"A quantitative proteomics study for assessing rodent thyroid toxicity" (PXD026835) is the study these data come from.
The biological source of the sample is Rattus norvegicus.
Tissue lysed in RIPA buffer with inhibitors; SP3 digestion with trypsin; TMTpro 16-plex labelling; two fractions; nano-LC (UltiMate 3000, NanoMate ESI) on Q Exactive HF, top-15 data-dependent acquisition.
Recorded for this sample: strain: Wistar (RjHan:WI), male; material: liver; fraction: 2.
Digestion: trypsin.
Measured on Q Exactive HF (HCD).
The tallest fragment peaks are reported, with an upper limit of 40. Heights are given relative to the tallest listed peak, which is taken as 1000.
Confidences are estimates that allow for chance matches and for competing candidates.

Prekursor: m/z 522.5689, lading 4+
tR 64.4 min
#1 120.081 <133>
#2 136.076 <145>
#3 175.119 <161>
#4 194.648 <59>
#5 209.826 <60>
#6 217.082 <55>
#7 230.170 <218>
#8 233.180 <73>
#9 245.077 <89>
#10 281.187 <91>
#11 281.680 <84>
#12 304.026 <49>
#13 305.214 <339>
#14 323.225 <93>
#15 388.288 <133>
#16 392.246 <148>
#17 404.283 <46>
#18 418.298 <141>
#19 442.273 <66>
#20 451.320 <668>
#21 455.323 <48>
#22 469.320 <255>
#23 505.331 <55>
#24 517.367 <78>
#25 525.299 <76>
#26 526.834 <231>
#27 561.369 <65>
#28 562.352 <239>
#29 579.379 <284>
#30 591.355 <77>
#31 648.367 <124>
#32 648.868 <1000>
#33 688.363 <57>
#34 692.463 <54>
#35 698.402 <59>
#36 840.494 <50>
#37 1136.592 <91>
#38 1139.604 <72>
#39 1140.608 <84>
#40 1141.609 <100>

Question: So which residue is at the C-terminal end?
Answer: Lysine, symbol K.

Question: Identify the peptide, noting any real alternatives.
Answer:
1. [TMTpro]-SLK[TMTpro]DEDVLQK[TMTpro]	almost certain

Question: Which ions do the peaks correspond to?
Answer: internal-DE-CO = 217.082 | internal-DE = 245.077 | y2-NH3^2 = 281.680 | tag ion = 305.214 | b1 = 392.246 | y1 = 451.320 | b3^2 = 469.320 | b2 = 505.331 | b4^2 = 526.834 | y2-H2O = 561.369 | y2-NH3 = 562.352 | y2 = 579.379 | b5^2 = 591.355 | b6^2 = 648.868 | y3 = 692.463 | b7^2 = 698.402

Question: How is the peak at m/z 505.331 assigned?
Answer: m/z 505.331 is labelled b2, which refers to the first 2 residues (SL), charge 1+.